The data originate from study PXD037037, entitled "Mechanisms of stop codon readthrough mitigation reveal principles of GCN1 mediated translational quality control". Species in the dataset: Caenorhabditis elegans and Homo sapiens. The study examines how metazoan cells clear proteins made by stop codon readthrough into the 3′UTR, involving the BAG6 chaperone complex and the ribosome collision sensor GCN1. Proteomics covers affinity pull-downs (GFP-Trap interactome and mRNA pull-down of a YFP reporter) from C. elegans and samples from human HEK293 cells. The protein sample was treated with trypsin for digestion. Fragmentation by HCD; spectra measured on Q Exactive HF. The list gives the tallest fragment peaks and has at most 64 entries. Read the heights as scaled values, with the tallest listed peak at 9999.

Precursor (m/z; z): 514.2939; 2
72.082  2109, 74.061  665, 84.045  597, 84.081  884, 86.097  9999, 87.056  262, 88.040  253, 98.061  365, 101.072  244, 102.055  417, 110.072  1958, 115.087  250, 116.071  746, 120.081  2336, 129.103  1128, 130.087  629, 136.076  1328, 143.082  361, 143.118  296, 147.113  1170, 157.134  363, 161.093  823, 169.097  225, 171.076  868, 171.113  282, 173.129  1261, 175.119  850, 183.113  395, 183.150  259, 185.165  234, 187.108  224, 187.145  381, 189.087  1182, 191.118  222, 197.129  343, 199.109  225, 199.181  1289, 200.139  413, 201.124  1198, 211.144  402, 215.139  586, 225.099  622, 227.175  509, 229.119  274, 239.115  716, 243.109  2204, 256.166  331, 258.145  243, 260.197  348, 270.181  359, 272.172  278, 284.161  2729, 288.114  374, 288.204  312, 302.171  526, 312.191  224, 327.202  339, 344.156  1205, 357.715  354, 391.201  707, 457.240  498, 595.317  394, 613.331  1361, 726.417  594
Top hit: STLLGVLTHS
P(correct): 99%
Modified residues: none | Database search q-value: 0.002 | From protein: GTP-binding protein cgp-1 (cgp-1, Q18905) | Protein positions: 154-163 | Neutral mass: 1026.573 Da | Specificity: one end was not made by the enzyme
Annotated peaks:
* 72.082 = V immonium
* 74.061 = T immonium
* 86.097 = L/I immonium
* 88.040 = y1-H2O
* 110.072 = H immonium
* 143.118 = int. LG-CO
* 161.093 = a2
* 171.076 = b2-H2O
* 171.113 = int. LG
* 187.145 = int. TL-CO
* 189.087 = b2
* 197.129 = int. TL-H2O
* 199.181 = int. LL-CO
* 215.139 = int. TL
* 225.099 = y2-H2O
* 227.175 = int. LL
* 239.115 = int. TH
* 243.109 = y2
* 270.181 = int. LGV
* 284.161 = b3-H2O
* 302.171 = b3
* 344.156 = y3
* 457.240 = y4
* 595.317 = y6-H2O
* 613.331 = y6
* 726.417 = y7